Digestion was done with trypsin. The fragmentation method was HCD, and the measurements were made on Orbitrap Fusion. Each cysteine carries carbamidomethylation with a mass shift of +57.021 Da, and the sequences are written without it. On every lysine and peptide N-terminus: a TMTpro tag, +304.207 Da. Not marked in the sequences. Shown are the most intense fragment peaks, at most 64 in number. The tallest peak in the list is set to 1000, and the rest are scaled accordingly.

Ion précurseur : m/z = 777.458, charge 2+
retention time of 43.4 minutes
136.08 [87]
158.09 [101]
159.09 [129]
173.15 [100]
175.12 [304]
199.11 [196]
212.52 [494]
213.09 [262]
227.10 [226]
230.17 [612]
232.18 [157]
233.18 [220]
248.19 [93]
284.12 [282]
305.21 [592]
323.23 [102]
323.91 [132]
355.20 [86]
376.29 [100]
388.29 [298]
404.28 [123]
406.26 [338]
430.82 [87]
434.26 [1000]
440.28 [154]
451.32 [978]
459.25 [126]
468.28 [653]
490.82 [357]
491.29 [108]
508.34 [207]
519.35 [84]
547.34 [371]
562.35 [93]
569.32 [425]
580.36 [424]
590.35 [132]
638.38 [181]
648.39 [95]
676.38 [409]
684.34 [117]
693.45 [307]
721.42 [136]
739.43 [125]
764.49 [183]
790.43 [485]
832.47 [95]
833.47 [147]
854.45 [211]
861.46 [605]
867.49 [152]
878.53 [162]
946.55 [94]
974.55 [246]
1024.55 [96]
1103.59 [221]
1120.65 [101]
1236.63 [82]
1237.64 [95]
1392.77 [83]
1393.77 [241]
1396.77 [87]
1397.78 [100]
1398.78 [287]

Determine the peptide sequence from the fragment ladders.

With a charge of 2+, the precursor at m/z 777.458 amounts to 1552.901 Da as a neutral molecule.

y series, C-terminal residue first, counted from water plus a proton (19.018):
y1 451.32: +432.30 = K(+304.21)
y2 580.36: +129.04 = E
y3 693.45: +113.09 = L/I
y4 764.49: +71.04 = A
y5 878.53: +114.04 = N
y7 1120.65: +242.12 = a gap, perhaps E + L/I, or N + Q
Taking the last y ion from MH+ leaves 433.26 = E with the terminal +304.21

Here is the b series, read from the N-terminus and starting from a proton (1.007):
b1 434.26: +433.25 = E with the terminal +304.21
b2 547.34: +113.08 = L/I
b3 676.38: +129.04 = E
b4 790.43: +114.05 = N
b5 861.46: +71.03 = A
b6 974.55: +113.09 = L/I
b7 1103.59: +129.04 = E
From the last b ion up to MH+ less water: 432.31 = K(+304.21)

Record: peptide ELENALEK, matched; mass 1552.896 Da, calculated. The mass differences alone cannot distinguish L from I.

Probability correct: 99%
Peak identities:
| m/z | ion |
|---|---|
| 434.26 | b1 |
| 451.32 | y1 |
| 861.46 | b5 |
| 305.21 | intact tag |
| 790.43 | b4 |
| 580.36 | y2 |
| 676.38 | b3 |
| 547.34 | b2 |
| 406.26 | a1 |
| 693.45 | y3 |
| 974.55 | b6 |
| 1103.59 | b7 |
| 764.49 | y4 |
| 878.53 | y5 |
| 833.47 | a5 |
| 1120.65 | y7 |
| 648.39 | a3 |
| 946.55 | a6 |
| 562.35 | y2-18 |
| 519.35 | a2 |
Further peaks fit a co-eluting peptide: YLGTQPEPDAVGLDSGHIR/3 at m/z 777.08, with y1 175.12, y5 569.32, b3 638.38, y6 684.34, b4 739.43, y8 854.45, b5 867.49, y10 1024.55, y12 1236.63